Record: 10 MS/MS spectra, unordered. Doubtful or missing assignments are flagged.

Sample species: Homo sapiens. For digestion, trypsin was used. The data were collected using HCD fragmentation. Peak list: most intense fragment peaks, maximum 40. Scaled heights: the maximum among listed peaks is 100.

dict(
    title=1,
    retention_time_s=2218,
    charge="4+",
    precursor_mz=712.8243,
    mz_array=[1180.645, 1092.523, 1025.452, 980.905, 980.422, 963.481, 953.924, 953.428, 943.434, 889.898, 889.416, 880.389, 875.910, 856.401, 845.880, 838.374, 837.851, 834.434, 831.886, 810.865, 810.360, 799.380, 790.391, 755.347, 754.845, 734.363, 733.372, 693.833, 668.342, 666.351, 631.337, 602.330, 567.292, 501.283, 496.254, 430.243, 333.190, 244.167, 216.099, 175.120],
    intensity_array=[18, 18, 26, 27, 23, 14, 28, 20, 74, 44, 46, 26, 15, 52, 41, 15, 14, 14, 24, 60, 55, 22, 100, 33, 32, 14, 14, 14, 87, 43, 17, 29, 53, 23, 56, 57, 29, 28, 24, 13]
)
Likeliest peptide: AGQC[Carbamidomethyl]VIGLQMGTN[Deamidated]KC[Carbamidomethyl]ASQSGMTAYGTR
Posterior probability: 40%
Could also be: AGQC[Carbamidomethyl]VIGLQ[Deamidated]MGTNKC[Carbamidomethyl]ASQSGMTAYGTR, probability 30%; AGQC[Carbamidomethyl]VIGLQMGTNKC[Carbamidomethyl]ASQ[Deamidated]SGMTAYGTR, probability 10%; AGQ[Deamidated]C[Carbamidomethyl]VIGLQMGTNKC[Carbamidomethyl]ASQSGMTAYGTR, probability 5%
Same sequence; the site is what is uncertain.
Source protein: Calponin-2 (CNN2, Q99439)
Protein positions: 161-187
Fragment matches under the best match:
- 175.120: y1
- 216.099: int(SQ)
- 333.190: y3
- 496.254: y4
- 567.292: y5
- 668.342: y6
- 799.380: y7
- 810.360: b15^2
- 810.865: b15^2 iso1
- 838.374: y8-H2O
- 845.880: b16^2
- 856.401: y8
- 880.389: b17-H2O^2
- 889.416: b17^2
- 943.434: y9
- 953.428: b18^2
- 953.924: b18^2 iso1
- 1025.452: b20^2

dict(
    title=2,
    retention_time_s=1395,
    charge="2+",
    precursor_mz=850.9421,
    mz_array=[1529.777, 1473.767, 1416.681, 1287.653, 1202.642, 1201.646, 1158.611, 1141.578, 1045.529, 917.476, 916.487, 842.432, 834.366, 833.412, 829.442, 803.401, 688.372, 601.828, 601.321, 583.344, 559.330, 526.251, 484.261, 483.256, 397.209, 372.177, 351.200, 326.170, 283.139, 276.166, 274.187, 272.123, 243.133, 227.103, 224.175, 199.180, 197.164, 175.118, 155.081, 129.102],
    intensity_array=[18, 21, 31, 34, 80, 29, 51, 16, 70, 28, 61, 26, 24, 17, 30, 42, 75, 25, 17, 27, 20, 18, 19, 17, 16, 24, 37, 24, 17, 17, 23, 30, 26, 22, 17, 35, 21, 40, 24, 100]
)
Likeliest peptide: [Carbamyl]-KLEELELDEQQRK
Posterior probability: 99%
Calculated mass: 1699.8741 Da
Source protein: Dual specificity mitogen-activated protein kinase kinase 1 (MAP2K1, Q02750)
Protein positions: 36-48
Fragment matches:
- 129.102: y1-H2O
- 372.177: int(LEE)
- 397.209: b3-NH3
- 526.251: b4-NH3
- 559.330: y4
- 688.372: y5
- 803.401: y6
- 842.432: precursor-NH3^2
- 916.487: y7
- 1045.529: y8
- 1141.578: y9-NH3
- 1158.611: y9
- 1287.653: y10
- 1529.777: y12

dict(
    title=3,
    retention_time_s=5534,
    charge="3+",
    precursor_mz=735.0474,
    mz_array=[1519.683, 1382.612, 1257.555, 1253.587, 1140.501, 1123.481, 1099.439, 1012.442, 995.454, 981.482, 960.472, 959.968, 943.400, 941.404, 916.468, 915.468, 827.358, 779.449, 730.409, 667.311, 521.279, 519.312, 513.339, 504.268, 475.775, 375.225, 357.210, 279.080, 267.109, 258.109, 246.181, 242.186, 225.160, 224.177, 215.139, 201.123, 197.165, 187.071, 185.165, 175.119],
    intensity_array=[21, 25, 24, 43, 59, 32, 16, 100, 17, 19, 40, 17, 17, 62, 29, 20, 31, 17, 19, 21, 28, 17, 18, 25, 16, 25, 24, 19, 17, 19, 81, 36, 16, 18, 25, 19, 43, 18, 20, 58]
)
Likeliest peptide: [Carbamyl]-KLTGIKHELQANC[Carbamidomethyl]YEEVK
Posterior probability: 98%
Calculated mass: 2202.1103 Da
Source protein: Cofilin-1 (CFL1, P23528)
Protein positions: 127-144
Fragment matches:
- 215.139: int(LT)
- 242.186: int(IK)
- 246.181: y2
- 267.109: int(HE)
- 357.210: y3-H2O
- 375.225: y3
- 475.775: b8^2
- 504.268: y4
- 827.358: y6
- 941.404: y7
- 959.968: y16^2
- 1012.442: y8
- 1123.481: y9-NH3
- 1140.501: y9
- 1253.587: y10
- 1382.612: y11
- 1519.683: y12

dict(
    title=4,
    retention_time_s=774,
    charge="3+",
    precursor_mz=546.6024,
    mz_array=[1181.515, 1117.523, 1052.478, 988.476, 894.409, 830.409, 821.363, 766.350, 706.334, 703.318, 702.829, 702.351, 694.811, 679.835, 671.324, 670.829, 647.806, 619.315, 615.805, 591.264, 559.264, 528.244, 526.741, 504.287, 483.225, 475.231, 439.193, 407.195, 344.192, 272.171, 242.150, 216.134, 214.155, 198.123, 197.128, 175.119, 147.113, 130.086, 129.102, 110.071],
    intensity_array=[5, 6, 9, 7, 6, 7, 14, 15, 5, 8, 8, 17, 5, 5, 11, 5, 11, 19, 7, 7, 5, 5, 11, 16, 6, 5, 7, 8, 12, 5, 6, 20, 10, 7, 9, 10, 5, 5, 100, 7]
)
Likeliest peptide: SKQLESAQM[Oxidation]DSNRK
Posterior probability: 99%
Calculated mass: 1636.7839 Da
Source protein: Kinesin heavy chain isoform 5C (KIF5C, O60282)
Protein positions: 605-618
Fragment matches:
- 129.102: y1-H2O
- 130.086: y1-NH3
- 147.113: y1
- 198.123: b2-H2O
- 214.155: int(QL-CO)
- 216.134: b2
- 242.150: int(QL)
- 344.192: b3
- 439.193: y7-NH3^2
- 483.225: y8^2
- 504.287: y4
- 526.741: y9^2
- 559.264: y10-CH4SO^2
- 591.264: y10^2
- 615.805: y11-CH4SO^2
- 619.315: y5
- 647.806: y11^2
- 702.351: y6-CH4SO
- 702.829: y12-H2O^2
- 703.318: y12-NH3^2
- 766.350: y6
- 830.409: y7-CH4SO
- 894.409: y7
- 988.476: y9-CH4SO
- 1052.478: y9
- 1117.523: y10-CH4SO
- 1181.515: y10

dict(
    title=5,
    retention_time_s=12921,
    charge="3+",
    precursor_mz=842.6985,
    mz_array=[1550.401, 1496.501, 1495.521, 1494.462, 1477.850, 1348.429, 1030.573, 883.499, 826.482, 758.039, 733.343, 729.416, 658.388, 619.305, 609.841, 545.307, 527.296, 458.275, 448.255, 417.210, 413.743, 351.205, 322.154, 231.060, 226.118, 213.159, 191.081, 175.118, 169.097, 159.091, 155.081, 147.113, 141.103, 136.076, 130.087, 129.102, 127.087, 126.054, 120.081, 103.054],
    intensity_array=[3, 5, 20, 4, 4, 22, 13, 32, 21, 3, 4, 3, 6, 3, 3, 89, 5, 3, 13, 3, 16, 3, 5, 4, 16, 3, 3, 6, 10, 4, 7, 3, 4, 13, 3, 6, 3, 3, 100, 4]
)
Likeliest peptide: KNQDDDDDDDDGFFGPALPPGFK picked at isotope +1
Posterior probability: 90%
Calculated mass: 2524.0666 Da
Source protein: GPALPP motifs-containing protein 1 (GPALPP1, Q8IXQ4)
Protein positions: 78-100
Fragment matches:
- 120.081: imm(F)
- 127.087: int(GP-CO)
- 129.102: y1-H2O
- 130.087: y1-NH3
- 141.103: int(PA-CO)
- 147.113: y1
- 155.081: int(GP)
- 169.097: int(PA)
- 226.118: b2-NH3
- 231.060: int(DD)
- 351.205: y3
- 413.743: y8^2
- 448.255: y4
- 545.307: y5
- 658.388: y6
- 729.416: y7
- 826.482: y8
- 883.499: y9
- 1030.573: y10
- 1348.429: b12
- 1495.521: b13

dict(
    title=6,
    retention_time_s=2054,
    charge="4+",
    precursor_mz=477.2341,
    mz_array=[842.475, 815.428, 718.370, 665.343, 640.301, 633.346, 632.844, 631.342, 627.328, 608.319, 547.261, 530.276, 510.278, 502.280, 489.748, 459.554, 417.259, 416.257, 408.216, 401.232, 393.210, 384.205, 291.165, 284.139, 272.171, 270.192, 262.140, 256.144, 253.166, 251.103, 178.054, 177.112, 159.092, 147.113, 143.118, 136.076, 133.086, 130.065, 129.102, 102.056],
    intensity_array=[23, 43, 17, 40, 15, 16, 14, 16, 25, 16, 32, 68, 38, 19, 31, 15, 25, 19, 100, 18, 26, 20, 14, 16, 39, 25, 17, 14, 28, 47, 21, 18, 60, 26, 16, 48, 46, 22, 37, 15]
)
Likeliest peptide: IRMEPWDYPAKQEDK
Posterior probability: 99%
Calculated mass: 1904.9091 Da
Source protein: Small ribosomal subunit protein mS34 (MRPS34, P82930)
Protein positions: 196-210
Fragment matches:
- 102.056: imm(E)
- 129.102: y1-H2O
- 136.076: imm(Y)
- 147.113: y1
- 159.092: imm(W)
- 253.166: b2-NH3
- 256.144: int(PW-CO)
- 262.140: y2
- 270.192: b2
- 284.139: int(PW)
- 384.205: b3-NH3
- 401.232: b3
- 408.216: y7^2
- 459.554: y11^3
- 489.748: y8^2
- 502.280: a4
- 530.276: b4
- 547.261: y9^2
- 627.328: b5
- 640.301: y10^2
- 718.370: y6
- 815.428: y7

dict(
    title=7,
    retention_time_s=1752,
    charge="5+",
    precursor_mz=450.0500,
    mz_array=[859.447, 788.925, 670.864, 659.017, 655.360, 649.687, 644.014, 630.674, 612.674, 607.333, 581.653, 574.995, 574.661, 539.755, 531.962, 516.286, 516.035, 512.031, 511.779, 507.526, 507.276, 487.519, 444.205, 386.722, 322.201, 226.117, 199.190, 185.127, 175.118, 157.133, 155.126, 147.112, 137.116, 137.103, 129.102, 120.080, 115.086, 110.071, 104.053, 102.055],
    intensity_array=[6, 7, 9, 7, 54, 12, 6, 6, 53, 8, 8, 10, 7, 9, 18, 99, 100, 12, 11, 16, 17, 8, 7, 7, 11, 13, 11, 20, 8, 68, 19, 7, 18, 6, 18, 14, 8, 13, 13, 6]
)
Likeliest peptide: ALPQN[Deamidated]KPRPLTQEEIAQRR
Posterior probability: 60%
Could also be: ALPQ[Deamidated]NKPRPLTQEEIAQRR, probability 20%; anything else, probability 20%
Same sequence; the site is what is uncertain.
Source protein: Elongation factor-like GTPase 1 (EFL1, Q7Z2Z2)
Protein positions: 424-442
Fragment matches under the best match:
- 102.055: imm(E)
- 157.133: a2
- 175.118: y1
- 185.127: b2
- 322.201: y5^2
- 386.722: y6^2
- 531.962: y13^3
- 574.661: y14^3
- 574.995: y14^3 iso1
- 670.864: y11^2
- 788.925: y13-NH3^2

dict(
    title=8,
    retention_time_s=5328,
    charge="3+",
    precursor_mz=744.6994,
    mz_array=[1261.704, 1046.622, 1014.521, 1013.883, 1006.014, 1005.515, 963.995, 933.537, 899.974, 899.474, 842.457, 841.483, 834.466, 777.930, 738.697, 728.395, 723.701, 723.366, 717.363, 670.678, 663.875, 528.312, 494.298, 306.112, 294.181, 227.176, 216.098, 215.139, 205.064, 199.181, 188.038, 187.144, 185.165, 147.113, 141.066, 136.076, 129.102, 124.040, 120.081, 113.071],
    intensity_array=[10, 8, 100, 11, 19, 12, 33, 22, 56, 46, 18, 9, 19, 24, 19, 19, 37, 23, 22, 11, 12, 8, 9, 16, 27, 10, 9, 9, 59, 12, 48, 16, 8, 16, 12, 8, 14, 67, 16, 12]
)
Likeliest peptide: GM[Oxidation]TENEVEDRLTSFITVFK
Posterior probability: 99%
Calculated mass: 2231.0780 Da
Source protein: Cullin-2 (CUL2, Q13617)
Protein positions: 405-423
Fragment matches:
- 120.081: imm(F)
- 129.102: y1-H2O
- 141.066: b2-CH4SO
- 147.113: y1
- 187.144: int(LT-CO)
- 205.064: b2
- 215.139: int(LT)
- 294.181: y2
- 306.112: b3
- 494.298: y4
- 528.312: y9^2
- 663.875: y11^2
- 723.366: precursor-CH4SO^3
- 723.701: precursor-CH4SO^3 iso1
- 728.395: y12^2
- 738.697: precursor-H2O^3
- 777.930: y13^2
- 841.483: y7
- 842.457: y14^2
- 899.474: y15^2
- 899.974: y15^2 iso1
- 963.995: y16^2
- 1005.515: y17-H2O^2
- 1006.014: y17-NH3^2
- 1014.521: y17^2

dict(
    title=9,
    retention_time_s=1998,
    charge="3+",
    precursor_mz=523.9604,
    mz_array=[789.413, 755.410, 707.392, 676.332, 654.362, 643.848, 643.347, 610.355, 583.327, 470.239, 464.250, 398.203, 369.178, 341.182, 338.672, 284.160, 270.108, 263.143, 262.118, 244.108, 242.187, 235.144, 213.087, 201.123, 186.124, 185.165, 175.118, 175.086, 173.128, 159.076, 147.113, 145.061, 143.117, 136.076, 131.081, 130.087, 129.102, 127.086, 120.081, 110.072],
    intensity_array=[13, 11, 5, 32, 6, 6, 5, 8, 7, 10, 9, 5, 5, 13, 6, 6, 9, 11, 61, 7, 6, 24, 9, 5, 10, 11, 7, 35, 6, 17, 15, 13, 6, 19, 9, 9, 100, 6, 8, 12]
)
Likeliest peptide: [Carbamyl]-LKGPDVKLPDMSVK
Posterior probability: 90%
Calculated mass: 1568.8596 Da
Source protein: Neuroblast differentiation-associated protein AHNAK (AHNAK, Q09666)
Protein positions: 680-693
Fragment matches:
- 129.102: a1
- 130.087: y1-NH3
- 147.113: y1
- 270.108: int(GPD)
- 338.672: y6^2
- 369.178: int(GPDV)
- 398.203: int(KGPD)
- 464.250: y4
- 643.347: y12^2
- 643.848: y12^2 iso1
- 676.332: y6
- 707.392: y13^2
- 789.413: y7

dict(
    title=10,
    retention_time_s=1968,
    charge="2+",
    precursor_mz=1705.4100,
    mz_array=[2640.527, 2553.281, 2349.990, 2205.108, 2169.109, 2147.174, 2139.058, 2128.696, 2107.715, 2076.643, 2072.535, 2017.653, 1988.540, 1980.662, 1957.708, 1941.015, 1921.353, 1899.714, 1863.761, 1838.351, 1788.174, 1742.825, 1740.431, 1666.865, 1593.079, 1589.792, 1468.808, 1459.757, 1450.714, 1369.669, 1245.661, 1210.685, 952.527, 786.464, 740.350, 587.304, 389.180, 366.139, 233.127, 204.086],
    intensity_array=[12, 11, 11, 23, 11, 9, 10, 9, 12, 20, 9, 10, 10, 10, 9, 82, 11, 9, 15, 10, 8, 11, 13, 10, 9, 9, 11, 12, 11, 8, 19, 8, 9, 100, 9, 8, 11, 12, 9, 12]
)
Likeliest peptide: EATTLANGVLASLNLPAAIEDVSGDTVPQSILTK picked at isotope +1
Posterior probability: 55%
Could also be: anything else, probability 45%
Fragment matches:
- 587.304: b6
- 740.350: b8-H2O
- 786.464: y7
- 952.527: b10-H2O
- 1245.661: y12
- 1459.757: y14
- 1468.808: b15
- 1941.015: y19